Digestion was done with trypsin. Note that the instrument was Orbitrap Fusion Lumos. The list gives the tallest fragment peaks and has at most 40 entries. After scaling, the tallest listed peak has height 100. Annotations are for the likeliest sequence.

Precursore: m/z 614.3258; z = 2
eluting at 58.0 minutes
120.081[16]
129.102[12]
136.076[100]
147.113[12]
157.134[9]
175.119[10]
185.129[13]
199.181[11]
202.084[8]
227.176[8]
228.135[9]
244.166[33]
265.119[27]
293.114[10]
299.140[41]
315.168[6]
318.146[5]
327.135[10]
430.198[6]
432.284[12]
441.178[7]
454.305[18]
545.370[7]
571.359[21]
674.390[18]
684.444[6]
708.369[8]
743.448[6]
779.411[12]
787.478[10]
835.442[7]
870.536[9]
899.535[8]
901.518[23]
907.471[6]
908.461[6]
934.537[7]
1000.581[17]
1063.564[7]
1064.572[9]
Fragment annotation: 147.113 -> y1 | 244.166 -> y2 | 454.305 -> y4 | 674.390 -> y6 | 787.478 -> y7 | 901.518 -> y8 | 1064.572 -> y9 | 327.135 -> b2 | 441.178 -> b3 | 129.102 -> y1-H2O | 299.140 -> a2 | 228.135 -> NL internal | 318.146 -> GYP internal | 136.076 -> imm. Y
Suggested sequence: YYNLGYPLPK
Chance of being right: 99%
Not ruled out: none
Modified residues: none
Monoisotopic mass: 1226.6336 Da
Share of listed intensity explained: 54%
Backbone bonds with an ion: 7 of 9
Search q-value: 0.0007